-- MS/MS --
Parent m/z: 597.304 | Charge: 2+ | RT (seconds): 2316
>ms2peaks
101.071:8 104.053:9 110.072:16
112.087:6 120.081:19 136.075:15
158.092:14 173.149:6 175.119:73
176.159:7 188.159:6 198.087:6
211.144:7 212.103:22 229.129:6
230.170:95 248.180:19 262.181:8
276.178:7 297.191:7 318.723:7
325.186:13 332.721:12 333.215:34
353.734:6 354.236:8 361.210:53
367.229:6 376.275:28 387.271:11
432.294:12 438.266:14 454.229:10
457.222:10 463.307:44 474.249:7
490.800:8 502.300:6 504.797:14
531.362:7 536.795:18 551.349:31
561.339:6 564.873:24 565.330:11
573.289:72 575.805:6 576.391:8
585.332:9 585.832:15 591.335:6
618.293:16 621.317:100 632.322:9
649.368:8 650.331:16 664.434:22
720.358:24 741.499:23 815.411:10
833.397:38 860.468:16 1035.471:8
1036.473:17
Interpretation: [+229.1629]-MPDFPMAR [high]
Calculated monoisotopic mass: 1192.5936 Da; Explained intensity: 47%; Bonds covered: 4 of 7; Taxon: Oceanidesulfovibrio marinus
Matched peaks:
mz,ion
621.317,y5
230.170,tag ion
175.119,y1
573.289,b3
361.210,b1
833.397,y7
333.215,a1
720.358,b4
120.081,imm. F
158.092,y1-NH3
457.222,y4-NH3
104.053,imm. M
474.249,y4
229.129,y2-NH3
112.087,imm. R-NH3

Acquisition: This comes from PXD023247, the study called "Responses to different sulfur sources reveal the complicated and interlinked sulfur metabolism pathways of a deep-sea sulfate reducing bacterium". The sample was prepared from Oceanidesulfovibrio marinus. Sample details: run type: fraction series; strain: CS1; material: cells. Cleaved with trypsin. The measurements used Q Exactive Plus as the mass spectrometer and HCD for fragmentation.